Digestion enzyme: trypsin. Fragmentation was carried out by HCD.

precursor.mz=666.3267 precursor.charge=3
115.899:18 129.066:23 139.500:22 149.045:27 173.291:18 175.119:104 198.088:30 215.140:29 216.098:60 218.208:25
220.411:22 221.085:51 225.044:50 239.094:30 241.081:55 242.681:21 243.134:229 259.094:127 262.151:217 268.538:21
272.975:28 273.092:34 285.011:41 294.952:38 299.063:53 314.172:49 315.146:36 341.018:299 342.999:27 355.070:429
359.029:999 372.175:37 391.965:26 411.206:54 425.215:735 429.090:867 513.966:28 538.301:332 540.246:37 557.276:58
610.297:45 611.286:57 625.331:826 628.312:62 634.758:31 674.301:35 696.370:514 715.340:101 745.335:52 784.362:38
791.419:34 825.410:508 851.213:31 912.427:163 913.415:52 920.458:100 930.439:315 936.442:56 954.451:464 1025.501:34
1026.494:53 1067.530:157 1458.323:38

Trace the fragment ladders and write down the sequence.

Precursor: m/z 666.3267; charge: 3+; neutral mass: 1995.958 Da.

y ladder, read from the C-terminal end, beginning with water plus a proton (19.018):
y1 175.119: +156.101 = R
y2 262.151: +87.032 = S
y3 425.215: +163.064 = Y
y4 538.301: +113.086 = L/I
y5 625.331: +87.030 = S
y6 696.370: +71.039 = A
y7 825.410: +129.040 = E
y8 954.451: +129.041 = E
y9 1067.530: +113.079 = L/I
What is left from the last y ion to MH+: 929.44 = a gap (residues unknown)

b series, read from the N-terminus, starting from a proton (1.007):
b2 315.146: +314.139 = a gap (could be Q + W, in either order)
b4 557.276: +242.130 = a gap (could be E + L/I, or K + N, in either order)
b5 628.312: +71.036 = A
b6 715.340: +87.028 = S
b8 930.439: +215.099 = a gap (could be N + T, or Q + S, in either order)

Putting the steps together: [gap 314.139][gap 242.130]AS[gap 215.099]LEEASLYSR. This is not a full sequence. Each L may be isoleucine.

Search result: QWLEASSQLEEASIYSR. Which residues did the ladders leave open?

QW accounts for the 314.139 gap (calc. 314.138).
LE accounts for the 242.130 gap (calc. 242.127).
SQ accounts for the 215.099 gap (calc. 215.091).
The whole peptide comes to 1995.954 Da, against 1995.958 measured.

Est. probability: 99%
Peak assignments:
175.119: y1
198.088: internal-SQ-H2O
215.140: internal-LE-CO
216.098: internal-SQ
241.081: internal-EE-H2O
243.134: internal-LE
259.094: internal-EE
262.151: y2
314.172: internal-LEA
315.146: b2
372.175: internal-LEE
411.206: b3-NH3
425.215: y3
538.301: y4
540.246: b4-NH3
557.276: b4
610.297: b5-H2O
611.286: b5-NH3
625.331: y5
628.312: b5
696.370: y6
715.340: b6
784.362: b7-H2O
825.410: y7
912.427: b8-H2O
913.415: b8-NH3
930.439: b8
936.442: y8-H2O
954.451: y8
1025.501: b9-H2O
1026.494: b9-NH3
1067.530: y9